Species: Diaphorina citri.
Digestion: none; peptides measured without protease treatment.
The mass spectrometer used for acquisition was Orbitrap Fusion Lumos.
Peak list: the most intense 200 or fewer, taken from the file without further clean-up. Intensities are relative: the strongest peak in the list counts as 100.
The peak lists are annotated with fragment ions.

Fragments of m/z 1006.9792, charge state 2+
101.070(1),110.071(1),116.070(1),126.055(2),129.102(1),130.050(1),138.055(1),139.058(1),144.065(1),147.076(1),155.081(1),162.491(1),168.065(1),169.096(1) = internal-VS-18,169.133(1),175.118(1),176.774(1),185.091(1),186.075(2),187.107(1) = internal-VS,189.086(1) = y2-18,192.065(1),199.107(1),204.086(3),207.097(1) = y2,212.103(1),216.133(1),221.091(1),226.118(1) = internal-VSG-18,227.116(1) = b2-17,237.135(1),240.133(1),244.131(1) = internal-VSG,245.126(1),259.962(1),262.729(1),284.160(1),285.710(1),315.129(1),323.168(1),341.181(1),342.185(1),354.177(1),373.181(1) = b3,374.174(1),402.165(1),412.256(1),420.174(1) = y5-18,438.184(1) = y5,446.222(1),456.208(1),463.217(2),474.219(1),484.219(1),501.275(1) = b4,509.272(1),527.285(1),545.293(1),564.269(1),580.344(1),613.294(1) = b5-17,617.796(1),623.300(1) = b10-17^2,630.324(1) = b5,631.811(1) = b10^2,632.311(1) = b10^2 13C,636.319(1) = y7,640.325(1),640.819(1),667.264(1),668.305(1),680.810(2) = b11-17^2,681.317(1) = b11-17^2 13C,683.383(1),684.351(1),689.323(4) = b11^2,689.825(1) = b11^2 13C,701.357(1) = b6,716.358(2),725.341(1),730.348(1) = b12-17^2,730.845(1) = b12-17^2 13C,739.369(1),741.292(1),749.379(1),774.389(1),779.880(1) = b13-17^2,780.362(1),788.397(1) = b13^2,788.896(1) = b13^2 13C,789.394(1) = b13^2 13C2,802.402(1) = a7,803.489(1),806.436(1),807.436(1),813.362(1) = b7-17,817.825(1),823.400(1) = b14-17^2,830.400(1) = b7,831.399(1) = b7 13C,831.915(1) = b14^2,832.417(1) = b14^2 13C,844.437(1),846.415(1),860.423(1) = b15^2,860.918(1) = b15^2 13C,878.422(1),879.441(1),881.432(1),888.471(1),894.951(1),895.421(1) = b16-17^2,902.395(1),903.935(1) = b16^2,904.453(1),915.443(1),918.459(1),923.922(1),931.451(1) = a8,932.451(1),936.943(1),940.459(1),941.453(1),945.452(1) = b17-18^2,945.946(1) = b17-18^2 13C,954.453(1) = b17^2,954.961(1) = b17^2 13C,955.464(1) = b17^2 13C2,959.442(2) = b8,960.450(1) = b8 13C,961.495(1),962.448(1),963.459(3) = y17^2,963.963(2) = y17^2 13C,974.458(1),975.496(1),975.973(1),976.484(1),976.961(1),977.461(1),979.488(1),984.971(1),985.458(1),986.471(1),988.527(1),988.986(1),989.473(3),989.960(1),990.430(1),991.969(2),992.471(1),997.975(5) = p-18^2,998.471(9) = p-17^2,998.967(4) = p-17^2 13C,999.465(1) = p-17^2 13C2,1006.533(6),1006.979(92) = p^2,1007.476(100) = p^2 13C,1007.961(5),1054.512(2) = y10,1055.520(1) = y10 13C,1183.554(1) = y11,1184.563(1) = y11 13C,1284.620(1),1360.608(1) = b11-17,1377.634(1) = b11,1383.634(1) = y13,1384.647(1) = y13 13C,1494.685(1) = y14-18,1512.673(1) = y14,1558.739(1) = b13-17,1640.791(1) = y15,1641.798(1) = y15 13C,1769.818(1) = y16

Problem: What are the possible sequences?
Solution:
  SREKEAEEFRDVVSGSTS: almost certain

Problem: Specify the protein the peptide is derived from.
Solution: NADH dehydrogenase [ubiquinone] 1 beta subcomplex subunit 5, mitochondrial (LOC103508853, A0A3Q0IS94), residues 175 to 192.